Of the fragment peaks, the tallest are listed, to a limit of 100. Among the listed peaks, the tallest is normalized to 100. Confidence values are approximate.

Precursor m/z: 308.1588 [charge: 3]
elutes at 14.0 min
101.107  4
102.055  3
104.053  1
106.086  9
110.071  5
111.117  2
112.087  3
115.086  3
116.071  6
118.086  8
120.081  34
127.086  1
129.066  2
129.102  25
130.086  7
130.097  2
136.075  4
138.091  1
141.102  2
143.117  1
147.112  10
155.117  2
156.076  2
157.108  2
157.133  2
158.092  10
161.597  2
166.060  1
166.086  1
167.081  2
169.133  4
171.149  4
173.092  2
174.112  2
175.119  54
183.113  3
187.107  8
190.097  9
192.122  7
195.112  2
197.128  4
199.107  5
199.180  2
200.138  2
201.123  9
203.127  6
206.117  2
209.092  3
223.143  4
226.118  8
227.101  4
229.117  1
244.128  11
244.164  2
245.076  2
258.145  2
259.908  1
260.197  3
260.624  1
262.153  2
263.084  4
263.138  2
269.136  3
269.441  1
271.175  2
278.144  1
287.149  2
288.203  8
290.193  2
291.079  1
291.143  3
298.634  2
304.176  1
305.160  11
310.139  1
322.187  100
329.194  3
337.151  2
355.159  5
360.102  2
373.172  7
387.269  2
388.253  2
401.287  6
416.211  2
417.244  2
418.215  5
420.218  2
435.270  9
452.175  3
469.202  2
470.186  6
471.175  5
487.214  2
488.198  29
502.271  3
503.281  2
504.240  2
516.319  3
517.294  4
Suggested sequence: KDEDLFR, 99%
Modified residues: none
Calculated monoisotopic mass: 921.4556 Da
Share of listed intensity explained: 55%
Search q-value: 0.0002
From protein: Barrier-to-autointegration factor (BANF1, O75531)
Residues: 54-60
Stretches of unproven order: K1-D2
Explained peaks: a1+ 101.11; E immonium 102.06; R-NH3 immonium 112.09; F immonium 120.08; y1-H2O+ 157.11; y1-NH3+ 158.09; y2++ 161.60; y1+ 175.12; int. DL-CO 201.12; b2-H2O+ 226.12; b2-NH3+ 227.10; int. DL 229.12; b2+ 244.13; int. DE 245.08; y2-H2O+ 304.18; y2-NH3+ 305.16; y2+ 322.19; b3-H2O+ 355.16; int. DED 360.10; b3+ 373.17; y3+ 435.27; b4-H2O+ 470.19; b4-NH3+ 471.18; b4+ 488.20

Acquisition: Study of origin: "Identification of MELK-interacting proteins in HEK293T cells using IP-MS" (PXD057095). The origin of the sample is Homo sapiens. Sample details: strain: HEK293T; material: cell lysate; extract: anti-FLAG immunoprecipitate, 3×FLAG peptide eluate; time: 48 h after transfection. Digestion was done with trypsin. Precursors were fragmented using HCD; instrument: Q Exactive HF.